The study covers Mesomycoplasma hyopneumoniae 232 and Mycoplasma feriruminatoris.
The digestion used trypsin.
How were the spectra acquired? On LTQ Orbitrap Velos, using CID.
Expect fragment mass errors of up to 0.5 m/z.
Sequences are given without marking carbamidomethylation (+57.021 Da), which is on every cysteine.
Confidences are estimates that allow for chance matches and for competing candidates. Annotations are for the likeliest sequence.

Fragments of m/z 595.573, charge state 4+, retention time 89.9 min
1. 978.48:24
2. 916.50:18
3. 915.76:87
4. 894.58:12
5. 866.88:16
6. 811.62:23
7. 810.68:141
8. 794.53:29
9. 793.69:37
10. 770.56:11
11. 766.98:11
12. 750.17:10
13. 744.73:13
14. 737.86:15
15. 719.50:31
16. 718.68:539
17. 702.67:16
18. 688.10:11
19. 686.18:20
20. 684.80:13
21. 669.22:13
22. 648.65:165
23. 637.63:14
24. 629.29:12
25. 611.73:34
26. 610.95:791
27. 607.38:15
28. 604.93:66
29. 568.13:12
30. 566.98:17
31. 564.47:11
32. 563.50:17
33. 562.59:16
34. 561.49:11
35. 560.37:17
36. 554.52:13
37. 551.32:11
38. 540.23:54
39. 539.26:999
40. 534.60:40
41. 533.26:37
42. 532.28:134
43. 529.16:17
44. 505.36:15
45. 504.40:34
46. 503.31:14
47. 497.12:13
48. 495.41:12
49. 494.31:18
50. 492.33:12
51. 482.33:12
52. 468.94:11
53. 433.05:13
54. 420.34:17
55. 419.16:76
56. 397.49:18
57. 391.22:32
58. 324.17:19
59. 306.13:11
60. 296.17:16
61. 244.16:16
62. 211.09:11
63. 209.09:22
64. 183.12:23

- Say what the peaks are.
  * 209.09 = b2-H2O
* 419.16 = b4-H2O
* 420.34 = b4-H2O 13C
* 532.28 = b5-H2O
* 533.26 = b5-H2O 13C
* 539.26 = b10 2+
* 610.95 = y16 3+
* 648.65 = y17 3+
* 718.68 = y19 3+
* 810.68 = y14 2+
* 915.76 = y16 2+

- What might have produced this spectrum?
  EPPLIPISETHEAATWLLHPK
How sure: 99%

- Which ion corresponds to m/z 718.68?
  m/z 718.68 is identified as y19 3+, representing the last 19 residues (PLIPISETHEAATWLLHPK), charge 3+.

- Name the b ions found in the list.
  b10.